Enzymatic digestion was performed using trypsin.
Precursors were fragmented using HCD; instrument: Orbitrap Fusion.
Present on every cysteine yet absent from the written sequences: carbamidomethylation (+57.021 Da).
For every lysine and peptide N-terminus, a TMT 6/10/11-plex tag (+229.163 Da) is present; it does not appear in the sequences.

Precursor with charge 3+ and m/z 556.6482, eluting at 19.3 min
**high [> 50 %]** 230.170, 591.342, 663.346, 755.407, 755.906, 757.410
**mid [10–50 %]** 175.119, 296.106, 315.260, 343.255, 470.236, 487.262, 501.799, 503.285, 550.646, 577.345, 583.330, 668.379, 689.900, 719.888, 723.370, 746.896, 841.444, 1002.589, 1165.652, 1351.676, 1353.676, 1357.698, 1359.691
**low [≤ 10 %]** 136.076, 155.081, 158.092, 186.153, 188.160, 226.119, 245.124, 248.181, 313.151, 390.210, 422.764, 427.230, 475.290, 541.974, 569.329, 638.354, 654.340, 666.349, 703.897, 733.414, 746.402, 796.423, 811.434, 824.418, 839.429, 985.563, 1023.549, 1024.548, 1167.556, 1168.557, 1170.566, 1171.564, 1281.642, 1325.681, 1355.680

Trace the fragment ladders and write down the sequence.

The precursor at m/z 556.6482 with charge 3+ has a neutral mass of 1666.923 Da.

y ions read from the C-terminal end; the starting point is water plus a proton (19.018):
y1 175.119: +156.101 = R
y ion 390.210: +215.091 = possibly N + T, or Q + S (order not shown)
y ion 487.262: +97.052 = P
y ion 1002.589: +515.327 = residues left unassigned
y ion 1165.652: +163.063 = Y
y ion 1325.681: +160.029 = C(+57.02)
Final y -> MH+: 342.25 = L/I with the terminal +229.16

Series: b; read from: N-terminus; start: a proton (1.007):
b1 343.255: +342.248 = L/I with the terminal +229.16
b2 503.285: +160.030 = C(+57.02)
b3 666.349: +163.064 = Y
b4 723.370: +57.021 = G
b5 824.418: +101.048 = T

Across the two ladders, b 824.418 to the complement of y 487.262: 357.26 = K(+229.16)

Sequence with mass gaps: LCYGTKP[215.091 Da]R. Each L may be isoleucine.

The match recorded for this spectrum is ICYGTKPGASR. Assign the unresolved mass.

215.091 = GAS (calculated 215.091)
Calculated mass 1666.923 Da; observed 1666.923 Da.

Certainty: near certain
Ion assignments: 175.119: y1; 390.210: y4; 487.262: y5; 422.764: y6++; 1002.589: y8; 501.799: y8++; 1165.652: y9; 583.330: y9++; 1325.681: y10; 663.346: y10++; 343.255: b1; 503.285: b2; 666.349: b3; 723.370: b4; 824.418: b5; 591.342: b6++; 668.379: b8++; 703.897: b9++; 158.092: y1-NH3; 245.124: y2-NH3; 470.236: y5-NH3; 985.563: y8-NH3; 654.340: y10-H2O++; 315.260: a1; 475.290: a2; 638.354: a3; 796.423: a5; 550.646: prec-H2O+++; 155.081: int(PG); 226.119: int(PGA); 313.151: int(PGAS); 136.076: Y immonium; 230.170: whole tag